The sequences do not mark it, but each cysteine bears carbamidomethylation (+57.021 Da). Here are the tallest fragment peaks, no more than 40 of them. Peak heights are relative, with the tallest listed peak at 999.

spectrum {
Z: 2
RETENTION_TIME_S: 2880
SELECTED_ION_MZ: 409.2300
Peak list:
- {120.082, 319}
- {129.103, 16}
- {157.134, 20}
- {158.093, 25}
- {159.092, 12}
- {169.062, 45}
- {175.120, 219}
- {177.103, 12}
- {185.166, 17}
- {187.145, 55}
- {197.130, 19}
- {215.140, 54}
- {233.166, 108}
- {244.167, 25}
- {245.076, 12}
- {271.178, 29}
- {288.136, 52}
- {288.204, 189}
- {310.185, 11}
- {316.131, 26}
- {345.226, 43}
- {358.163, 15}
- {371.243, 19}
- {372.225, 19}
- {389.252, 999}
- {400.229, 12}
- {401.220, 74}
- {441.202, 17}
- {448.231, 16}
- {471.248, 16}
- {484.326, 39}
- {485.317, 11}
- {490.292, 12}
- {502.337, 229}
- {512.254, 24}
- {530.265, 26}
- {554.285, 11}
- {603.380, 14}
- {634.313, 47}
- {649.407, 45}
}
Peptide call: [-17.0265]-QGFITLR
Confidence: high
PTMs: cyclisation to pyroglutamate on the N-terminus
Theoretical neutral mass: 816.4494 Da
Bonds covered: 5 of 6
Protein: Midasin (MDN1, Q9NU22)
Location: 1267-1273
Organism: Homo sapiens
Order taken from the database: Q1-G2
Fragment matches: 120.082 = immonium F, 158.093 = y(1)-NH3, 169.062 = b(2), 175.120 = y(1), 187.145 = internal-IT-CO, 197.130 = internal-IT-H2O, 215.140 = internal-IT, 271.178 = y(2)-NH3, 288.136 = a(3), 288.204 = y(2), 316.131 = b(3), 371.243 = y(3)-H2O, 372.225 = y(3)-NH3, 389.252 = y(3), 400.229 = precursor-H2O++, 484.326 = y(4)-H2O, 502.337 = y(4), 512.254 = b(5)-H2O, 530.265 = b(5), 649.407 = y(5)

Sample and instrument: Material from Homo sapiens was analysed. Proteins were proteolysed with trypsin. Ion dissociation was performed by HCD.